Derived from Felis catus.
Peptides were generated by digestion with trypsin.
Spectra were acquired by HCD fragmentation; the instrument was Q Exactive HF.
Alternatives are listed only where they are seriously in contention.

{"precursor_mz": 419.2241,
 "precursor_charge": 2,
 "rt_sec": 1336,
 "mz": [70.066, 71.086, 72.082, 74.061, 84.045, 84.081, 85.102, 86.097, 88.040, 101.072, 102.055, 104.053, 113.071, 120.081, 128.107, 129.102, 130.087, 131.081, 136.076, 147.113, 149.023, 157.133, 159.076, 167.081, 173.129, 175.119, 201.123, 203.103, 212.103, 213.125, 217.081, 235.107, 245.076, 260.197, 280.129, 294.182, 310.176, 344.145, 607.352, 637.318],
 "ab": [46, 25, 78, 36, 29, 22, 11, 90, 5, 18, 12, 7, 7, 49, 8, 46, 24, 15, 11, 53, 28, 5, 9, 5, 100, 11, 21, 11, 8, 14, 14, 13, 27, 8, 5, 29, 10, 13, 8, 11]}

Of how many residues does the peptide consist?
Length: 7 residues.

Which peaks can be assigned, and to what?
147.113 y1 +K
294.182 y2 +F
637.318 y5 +DEV
201.123 b2 +TV
129.102 y1-H2O
130.087 y1-NH3
74.061 a1
173.129 a2
217.081 DE-CO internal
245.076 DE internal
344.145 VDE internal
72.082 immonium V
84.045 immonium E-H2O
84.081 immonium K-NH3
88.040 immonium D
102.055 immonium E
120.081 immonium F

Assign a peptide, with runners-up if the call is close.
{"TVDEVFK": "highly likely, 90%"}

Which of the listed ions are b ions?
b2.

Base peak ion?
m/z 173.129 is identified as a2, representing the first 2 residues (TV), charge 1+, minus CO.

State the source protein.
Phosphoinositide phospholipase C (PLCL2, A0ABI7YRZ5), residues 923 to 929.

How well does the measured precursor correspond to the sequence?
The calculated m/z is 419.2213, so the error is +6.8 ppm.